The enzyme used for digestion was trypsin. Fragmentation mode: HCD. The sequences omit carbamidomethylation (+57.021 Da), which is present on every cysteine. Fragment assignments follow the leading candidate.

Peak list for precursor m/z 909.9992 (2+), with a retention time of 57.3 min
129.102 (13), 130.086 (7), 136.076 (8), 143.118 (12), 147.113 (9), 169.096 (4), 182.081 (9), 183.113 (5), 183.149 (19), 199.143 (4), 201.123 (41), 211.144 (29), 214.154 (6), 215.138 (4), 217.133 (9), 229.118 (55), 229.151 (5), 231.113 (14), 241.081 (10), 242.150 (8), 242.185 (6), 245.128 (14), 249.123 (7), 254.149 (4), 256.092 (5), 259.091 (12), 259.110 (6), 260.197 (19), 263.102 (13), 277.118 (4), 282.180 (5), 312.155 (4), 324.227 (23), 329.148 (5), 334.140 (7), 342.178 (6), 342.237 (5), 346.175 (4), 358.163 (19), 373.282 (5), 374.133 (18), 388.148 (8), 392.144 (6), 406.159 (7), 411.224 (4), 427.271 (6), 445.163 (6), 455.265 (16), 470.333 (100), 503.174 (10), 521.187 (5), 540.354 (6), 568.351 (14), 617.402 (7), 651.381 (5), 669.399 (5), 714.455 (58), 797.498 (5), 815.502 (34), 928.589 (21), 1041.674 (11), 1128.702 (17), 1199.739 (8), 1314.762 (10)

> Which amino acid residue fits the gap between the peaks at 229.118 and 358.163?
The residue mass of glutamate (E) is 129.043, which matches the gap of 129.045.

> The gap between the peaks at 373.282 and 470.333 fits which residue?
The spacing of 97.051 matches proline (P), whose residue mass is 97.053.

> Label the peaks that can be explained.
y1 +K 147.113; y2 +L 260.197; y3 +L 373.282; y4 +P 470.333; y5 +F 617.402; y6 +P 714.455; y7 +T 815.502; y8 +L 928.589; y9 +L 1041.674; y10 +S 1128.702; y11 +A 1199.739; y12 +D 1314.762; b2 +VE 229.118; b3 +E 358.163; y1-H2O 129.102; y1-NH3 130.086; y2-H2O 242.185; y7-H2O 797.498; a2 201.123; internal-PL-CO 183.149; internal-PL 211.144; internal-LT 215.138; internal-PF-CO 217.133; internal-EE-H2O 241.081; internal-PF 245.128; internal-EF-CO 249.123; internal-EE 259.091; internal-EF-H2O 259.110; internal-FD 263.102; internal-EF 277.118; internal-PLL 324.227; internal-FDA 334.140; internal-TPF 346.175; internal-EFD-H2O 374.133; internal-EEF-H2O 388.148; internal-EFD 392.144; internal-EEF 406.159; internal-PFPL 455.265; internal-EEFD 521.187; internal-PFPLL 568.351

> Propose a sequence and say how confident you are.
{"VEEFDASLLTPFPLLK": "99%"}

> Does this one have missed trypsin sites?
Zero.

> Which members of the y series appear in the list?
y1, y2, y3, y4, y5, y6, y7, y8, y9, y10, y11 and y12.